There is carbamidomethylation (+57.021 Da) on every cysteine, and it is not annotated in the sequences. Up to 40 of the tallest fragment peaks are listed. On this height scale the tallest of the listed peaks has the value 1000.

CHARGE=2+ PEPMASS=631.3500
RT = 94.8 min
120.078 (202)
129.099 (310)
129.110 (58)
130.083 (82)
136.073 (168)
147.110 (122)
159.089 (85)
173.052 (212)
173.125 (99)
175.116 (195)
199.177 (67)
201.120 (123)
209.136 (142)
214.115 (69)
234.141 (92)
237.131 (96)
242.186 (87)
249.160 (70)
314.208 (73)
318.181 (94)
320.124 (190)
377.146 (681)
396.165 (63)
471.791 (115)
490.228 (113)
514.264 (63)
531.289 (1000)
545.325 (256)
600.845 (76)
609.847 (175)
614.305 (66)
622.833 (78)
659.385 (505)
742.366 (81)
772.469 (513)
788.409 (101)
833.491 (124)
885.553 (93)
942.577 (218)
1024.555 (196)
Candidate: [Carbamyl]-EFGLLKPTSAR
Conf.: 99%
Monoisotopic mass: 1260.6826 Da
Intensity explained: 56%
Bond coverage: 6 of 10
Protein match: Zinc finger protein 638 (ZNF638, Q14966)
Location: 1436-1446
Annotated peaks: 242.186 (internal LK) | 318.181 (internal FGL) | 320.124 (b2) | 377.146 (b3) | 471.791 (y9^2) | 490.228 (b4) | 514.264 (y5-NH3) | 531.289 (y5) | 545.325 (y10^2) | 622.833 (parent-NH3^2) | 659.385 (y6) | 772.469 (y7) | 885.553 (y8) | 942.577 (y9)

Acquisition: The sample was prepared from Homo sapiens. The enzyme used for digestion was trypsin. Note that fragmentation was by HCD.